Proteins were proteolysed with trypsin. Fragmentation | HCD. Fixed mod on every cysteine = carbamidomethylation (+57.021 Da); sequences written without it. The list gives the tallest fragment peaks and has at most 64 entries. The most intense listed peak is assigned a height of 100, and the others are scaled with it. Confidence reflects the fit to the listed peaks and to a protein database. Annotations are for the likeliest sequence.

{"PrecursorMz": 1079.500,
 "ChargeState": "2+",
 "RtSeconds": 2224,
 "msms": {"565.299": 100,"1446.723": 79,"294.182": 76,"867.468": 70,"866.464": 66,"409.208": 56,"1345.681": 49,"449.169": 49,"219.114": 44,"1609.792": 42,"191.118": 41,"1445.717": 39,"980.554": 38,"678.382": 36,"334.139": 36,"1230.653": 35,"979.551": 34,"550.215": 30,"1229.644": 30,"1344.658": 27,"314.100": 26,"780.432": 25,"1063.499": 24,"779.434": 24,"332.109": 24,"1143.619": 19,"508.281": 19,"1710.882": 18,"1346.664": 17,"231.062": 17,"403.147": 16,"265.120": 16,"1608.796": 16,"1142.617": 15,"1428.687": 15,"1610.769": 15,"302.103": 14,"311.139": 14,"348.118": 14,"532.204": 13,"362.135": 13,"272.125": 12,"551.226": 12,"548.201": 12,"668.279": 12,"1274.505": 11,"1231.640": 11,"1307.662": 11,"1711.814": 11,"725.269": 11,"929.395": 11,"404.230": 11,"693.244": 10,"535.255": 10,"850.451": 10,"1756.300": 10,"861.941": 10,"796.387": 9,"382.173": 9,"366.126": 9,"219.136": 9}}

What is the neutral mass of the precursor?
The m/z less the proton mass (1.00728), all multiplied by 2, is 2156.985 Da.

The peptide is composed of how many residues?
The peptide has 19 residues.

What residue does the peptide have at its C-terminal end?
Lysine, symbol K.

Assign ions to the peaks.
* 294.182 = y2
* 409.208 = y3
* 508.281 = y4
* 565.299 = y5
* 678.382 = y6
* 779.434 = y7
* 866.464 = y8
* 979.551 = y9
* 1142.617 = y10
* 1229.644 = y11
* 1344.658 = y12
* 1445.717 = y13
* 1608.796 = y14
* 219.114 = b2
* 334.139 = b3
* 449.169 = b4
* 550.215 = b5
* 1428.687 = y13-NH3
* 796.387 = y14-NH3++
* 532.204 = b5-H2O
* 191.118 = a2
* 231.062 = int(DD)
* 265.120 = int(TY)
* 272.125 = int(GVD)
* 314.100 = int(DDT-H2O)
* 332.109 = int(DDT)
* 403.147 = int(ADDT)
* 867.468 = y8 isotope
* 980.554 = y9 isotope
* 1143.619 = y10 isotope
* 1230.653 = y11 isotope

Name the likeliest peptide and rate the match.
FADDTYTDSYISTIGVDFK [confident]